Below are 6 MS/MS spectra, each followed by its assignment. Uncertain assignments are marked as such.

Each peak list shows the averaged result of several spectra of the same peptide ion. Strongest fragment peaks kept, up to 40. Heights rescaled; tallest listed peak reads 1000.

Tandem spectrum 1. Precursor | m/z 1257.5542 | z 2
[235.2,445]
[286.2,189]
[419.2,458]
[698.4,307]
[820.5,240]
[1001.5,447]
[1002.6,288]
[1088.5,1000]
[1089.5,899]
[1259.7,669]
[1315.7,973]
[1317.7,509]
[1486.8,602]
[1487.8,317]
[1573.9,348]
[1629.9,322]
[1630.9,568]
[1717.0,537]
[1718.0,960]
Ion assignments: y9 1001.5 | y9 M+1 1002.6 | y10 1088.5 | y13 1315.7 | y17 1629.9 | y18 1717.0
Match: TFSDM[Oxidation]SISGSGLGGLSTDMDSFASK [90%]

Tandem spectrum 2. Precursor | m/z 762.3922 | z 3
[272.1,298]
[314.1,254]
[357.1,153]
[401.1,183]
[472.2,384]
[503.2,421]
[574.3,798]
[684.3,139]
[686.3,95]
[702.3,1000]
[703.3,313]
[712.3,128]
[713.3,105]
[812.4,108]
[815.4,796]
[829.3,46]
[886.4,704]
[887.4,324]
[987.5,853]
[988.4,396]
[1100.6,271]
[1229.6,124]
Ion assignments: b3 272.1 | y3-NH3 357.1 | b4 401.1 | b5 472.2 | y4 503.2 | y5 574.3 | y6-H2O 684.3 | y6 702.3 | y6 M+1 703.3 | b9 812.4 | y7 815.4 | y8 886.4 | y8 M+1 887.4 | y9 987.5 | y9 M+1 988.4 | y10 1100.6 | y11 1229.6
Match: SALEAVVAADEELTALQAEQAR [99%]

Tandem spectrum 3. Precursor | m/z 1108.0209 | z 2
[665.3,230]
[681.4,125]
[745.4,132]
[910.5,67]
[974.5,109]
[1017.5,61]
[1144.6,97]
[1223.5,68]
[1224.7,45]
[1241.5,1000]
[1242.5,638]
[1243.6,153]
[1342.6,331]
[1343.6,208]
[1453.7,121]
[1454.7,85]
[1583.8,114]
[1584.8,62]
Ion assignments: y6 665.3 | b6 745.4 | b8 974.5 | y11 1144.6 | y12-H2O 1223.5 | y12-H2O M+1 1224.7 | y12 1241.5 | y12 M+1 1242.5 | y13 1342.6 | y13 M+1 1343.6 | y14-NH3 1453.7 | y14-NH3 M+1 1454.7 | y15 1583.8 | y15 M+1 1584.8
Match: VAQWM[Oxidation]LQTPGATSYMGC[Carbamidomethyl]IGK [75%] or VAQW[Oxidation]MLQTPGATSYMGC[Carbamidomethyl]IGK [15%]
Localization is not certain.

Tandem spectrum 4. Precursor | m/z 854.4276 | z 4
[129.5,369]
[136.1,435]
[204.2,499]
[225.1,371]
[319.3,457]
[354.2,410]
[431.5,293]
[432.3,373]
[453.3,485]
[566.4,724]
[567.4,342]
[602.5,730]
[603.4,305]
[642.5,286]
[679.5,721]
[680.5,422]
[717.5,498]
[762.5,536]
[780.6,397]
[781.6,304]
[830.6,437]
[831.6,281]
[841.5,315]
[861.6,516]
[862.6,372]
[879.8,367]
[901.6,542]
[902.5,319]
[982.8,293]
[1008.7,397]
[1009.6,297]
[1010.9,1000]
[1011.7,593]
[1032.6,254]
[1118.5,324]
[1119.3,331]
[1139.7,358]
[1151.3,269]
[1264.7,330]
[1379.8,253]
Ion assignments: y2 204.2 | b2 225.1 | y3 319.3 | b3 354.2 | b8-H2O²⁺ 431.5 | y4 432.3 | b4 453.3 | b5 566.4 | b5 M+1 567.4 | y6 602.5 | y6 M+1 603.4 | b6 679.5 | b6 M+1 680.5 | y7 717.5 | b7-H2O 762.5 | b7 780.6 | y8 830.6 | y8 M+1 831.6 | b8-H2O 861.6 | y9 901.6 | y9 M+1 902.5 | y19²⁺ 982.8 | b9 1008.7 | b9 M+1 1009.6 | y20²⁺ 1010.9 | y10 1032.6 | b22²⁺ 1118.5 | y23²⁺ 1139.7 | y13 1379.8
Match: SHEVLITVEEGSIGGFGSHVAQ[Deamidated]FMALDGLLDGK [99%]

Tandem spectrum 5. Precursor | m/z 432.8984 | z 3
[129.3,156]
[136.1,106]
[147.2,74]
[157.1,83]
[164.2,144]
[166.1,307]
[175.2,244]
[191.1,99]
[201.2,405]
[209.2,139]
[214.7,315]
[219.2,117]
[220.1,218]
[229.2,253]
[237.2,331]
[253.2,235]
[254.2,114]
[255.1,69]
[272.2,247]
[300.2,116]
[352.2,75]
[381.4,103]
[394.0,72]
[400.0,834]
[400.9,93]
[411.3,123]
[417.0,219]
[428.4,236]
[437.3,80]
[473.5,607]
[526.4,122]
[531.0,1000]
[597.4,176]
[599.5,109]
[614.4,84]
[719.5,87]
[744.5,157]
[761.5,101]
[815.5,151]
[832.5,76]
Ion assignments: y1-H2O 157.1 | y1 175.2 | a2 209.2 | y3²⁺ 214.7 | b2-H2O 219.2 | b2 237.2 | y2 272.2 | b3 352.2 | y6²⁺ 381.4 | y10-H2O³⁺ 394.0 | y10³⁺ 400.0 | y3-NH3 411.3 | y7²⁺ 417.0 | y3 428.4 | a4 437.3 | y8²⁺ 473.5 | y4-NH3 526.4 | y9²⁺ 531.0 | y10²⁺ 599.5 | y5 614.4 | y6 761.5 | y7 832.5
Match: VHDLAFADRPR [99%]

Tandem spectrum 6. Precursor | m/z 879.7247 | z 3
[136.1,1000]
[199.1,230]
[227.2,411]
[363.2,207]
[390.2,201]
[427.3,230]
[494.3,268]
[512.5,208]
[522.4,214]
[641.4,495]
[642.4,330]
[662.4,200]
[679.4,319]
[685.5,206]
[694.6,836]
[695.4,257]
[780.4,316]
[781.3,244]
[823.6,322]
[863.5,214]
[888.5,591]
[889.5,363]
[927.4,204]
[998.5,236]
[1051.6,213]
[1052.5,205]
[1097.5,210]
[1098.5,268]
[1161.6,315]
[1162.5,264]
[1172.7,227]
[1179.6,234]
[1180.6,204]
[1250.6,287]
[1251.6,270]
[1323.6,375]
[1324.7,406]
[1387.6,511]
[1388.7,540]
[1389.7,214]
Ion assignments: immonium Y 136.1 | y3 363.2 | b4 427.3 | y4 494.3 | b5-H2O 522.4 | y6-NH3 662.4 | y6 679.4 | y12-H2O²⁺ 685.5 | y12²⁺ 694.6 | y7 780.4 | b9 888.5 | b9 M+1 889.5 | y8 927.4 | y9 998.5 | b10 1051.6 | y10 1161.6 | y10 M+1 1162.5 | b11 1179.6 | b11 M+1 1180.6 | b12 1250.6 | b12 M+1 1251.6 | y12 1387.6 | y12 M+1 1388.7
Match: STHTLGSFGYQAPEYAM[Oxidation]TGQMTDK [99%]

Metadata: This sample is of Zea mays origin. Precursor fragmentation: HCD. The fragment scans are low resolution (about ±0.5 m/z).